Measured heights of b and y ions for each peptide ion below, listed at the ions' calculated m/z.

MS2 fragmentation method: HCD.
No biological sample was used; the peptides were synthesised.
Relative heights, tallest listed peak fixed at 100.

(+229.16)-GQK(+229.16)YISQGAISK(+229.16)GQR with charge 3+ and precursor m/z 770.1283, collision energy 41
175.119=100 y1,
468.289=92 b4^2,
660.887=61 b8^2,
1067.633=58 b14^2,
524.831=52 b5^2,
386.758=50 b3^2,
568.347=45 b6^2,
415.250=41 b2,
1260.722=41 y10,
1045.632=40 y8,
696.406=37 b9^2,
804.489=36 y5,
632.377=34 b7^2,
287.192=31 b1,
772.508=27 b3,
360.199=26 y3,
935.571=24 b4,
1048.656=17 b5,
1173.690=17 y9,
917.573=16 y6,
303.178=15 y2,
752.948=15 b10^2,
1373.806=15 y11,
523.319=11 y8^2,
630.865=11 y10^2,
947.567=10 y13^2,
402.748=9 y5^2,
717.457=9 y4,
359.232=7 y4^2,
768.938=7 y12^2

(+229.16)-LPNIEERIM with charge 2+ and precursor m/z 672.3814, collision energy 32
1001.508=100 y8,
343.254=49 b1,
541.314=29 b7^2,
548.286=25 y4,
796.477=24 b5,
667.434=12 b4,
925.519=8 b6,
419.243=7 y3,
597.856=7 b8^2,
554.350=6 b3,
501.258=3 y8^2,
677.329=3 y5,
790.413=3 y6,
904.456=3 y7,
263.142=2 y2,
150.058=1 y1

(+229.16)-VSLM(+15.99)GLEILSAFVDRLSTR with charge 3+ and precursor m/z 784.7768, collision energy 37
316.696=100 y5^2,
175.119=34 y1,
329.239=33 b1,
733.412=24 b5,
689.396=20 y12^2,
529.355=19 b3,
838.970=19 y15^2,
632.384=16 y5,
416.271=15 b2,
423.743=15 y7^2,
975.538=15 b7,
476.283=9 y4,
846.479=8 y7,
276.167=6 y2,
363.199=6 y3,
632.854=6 y11^2,
532.796=5 y9^2,
576.312=5 y10^2

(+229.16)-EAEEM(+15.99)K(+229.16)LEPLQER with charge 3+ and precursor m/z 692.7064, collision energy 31
717.881=100 b8^2,
642.357=86 y5,
175.119=71 y1,
951.500=43 b12^2,
359.213=29 b1,
621.374=29 y8^2,
559.292=14 b3,
596.818=14 b6^2,
653.360=14 b7^2,
694.892=14 y9^2,
771.400=14 y6,
822.950=14 b10^2,
859.453=14 y12^2

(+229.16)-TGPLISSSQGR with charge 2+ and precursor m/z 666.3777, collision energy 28
331.218=100 b1,
711.460=85 b5,
1001.537=70 y10,
388.239=57 b2,
621.295=48 y6,
944.516=40 y9,
598.376=36 b4,
175.119=30 y1,
798.492=29 b6,
1157.636=27 b10,
734.379=18 y7,
972.556=17 b8,
885.524=16 b7,
1100.615=14 b9,
534.263=10 y5,
360.199=9 y3,
232.140=5 y2

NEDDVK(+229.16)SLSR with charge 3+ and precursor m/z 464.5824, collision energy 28
574.827=100 y8^2,
410.266=37 y5^2,
517.314=27 y7^2,
639.349=22 y9^2,
462.267=20 y4,
459.800=17 y6^2,
244.093=13 b2,
262.151=13 y2,
175.119=9 y1,
375.235=4 y3,
359.120=2 b3,
474.147=2 b4

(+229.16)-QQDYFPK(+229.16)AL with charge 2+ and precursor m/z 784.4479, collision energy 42
601.314=100 b3,
657.450=66 y4,
358.229=51 b1,
764.378=33 b4,
911.446=17 b5,
486.287=16 b2,
804.518=10 y5,
560.397=8 y3,
683.382=4 b7^2,
967.581=4 y6,
1008.499=2 b6,
1082.608=2 y7,
1210.667=2 y8,
329.228=1 y4^2,
718.901=1 b8^2

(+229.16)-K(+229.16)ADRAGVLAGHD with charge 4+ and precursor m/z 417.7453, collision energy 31
466.626=100 b10^3,
447.619=17 b9^3,
423.940=8 b8^3,
271.104=4 y2,
387.250=4 b3^2,
399.162=3 y4,
578.864=3 b7^2,
635.406=3 b8^2,
699.435=3 b10^2,
134.045=2 y1,
310.536=2 b4^3,
328.125=2 y3,
386.245=2 b7^3,
512.246=2 y5